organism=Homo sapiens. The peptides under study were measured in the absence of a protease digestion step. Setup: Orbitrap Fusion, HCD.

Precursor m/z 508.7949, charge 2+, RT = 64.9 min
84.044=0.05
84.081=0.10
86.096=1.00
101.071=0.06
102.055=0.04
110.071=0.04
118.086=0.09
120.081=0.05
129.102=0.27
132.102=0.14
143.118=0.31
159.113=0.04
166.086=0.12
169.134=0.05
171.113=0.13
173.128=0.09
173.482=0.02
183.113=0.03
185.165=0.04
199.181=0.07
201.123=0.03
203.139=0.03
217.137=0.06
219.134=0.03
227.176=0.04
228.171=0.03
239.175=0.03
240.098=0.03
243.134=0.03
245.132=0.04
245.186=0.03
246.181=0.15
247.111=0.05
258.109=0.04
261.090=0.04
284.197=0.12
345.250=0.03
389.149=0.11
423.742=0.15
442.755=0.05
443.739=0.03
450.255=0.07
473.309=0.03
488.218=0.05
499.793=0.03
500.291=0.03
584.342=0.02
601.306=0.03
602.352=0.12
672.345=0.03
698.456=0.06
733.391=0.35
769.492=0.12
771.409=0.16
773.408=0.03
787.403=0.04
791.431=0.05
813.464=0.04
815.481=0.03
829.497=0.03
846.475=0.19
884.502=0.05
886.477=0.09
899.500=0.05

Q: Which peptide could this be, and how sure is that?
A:
#1 GLIMEQVKV: very high, 99%

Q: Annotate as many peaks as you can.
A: 84.044 = imm E-H2O, 84.081 = imm K-NH3, 86.096 = imm L/I, 101.071 = imm Q, 102.055 = imm E, 118.086 = y1, 143.118 = a2, 171.113 = b2, 199.181 = internal-LI-CO, 217.137 = internal-IM-CO, 227.176 = internal-LI, 228.171 = y2-H2O, 240.098 = internal-EQ-H2O, 245.132 = internal-IM, 246.181 = y2, 258.109 = internal-EQ, 261.090 = internal-ME, 284.197 = b3, 345.250 = y3, 389.149 = internal-MEQ, 423.742 = y7++, 450.255 = b8++, 473.309 = y4, 488.218 = internal-MEQV, 499.793 = p-H2O++, 500.291 = p-H2O++ isotope, 584.342 = y5-H2O, 602.352 = y5, 672.345 = b6, 733.391 = y6, 771.409 = b7, 846.475 = y7, 899.500 = b8

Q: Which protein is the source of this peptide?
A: Mitochondrial import inner membrane translocase subunit Tim13 (TIMM13, Q9Y5L4), residues 20 to 28.

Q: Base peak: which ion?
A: m/z 86.096 is identified as imm L/I, representing the immonium ion of leucine or isoleucine.

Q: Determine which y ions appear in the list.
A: y1, y2, y3, y4, y5, y6 and y7.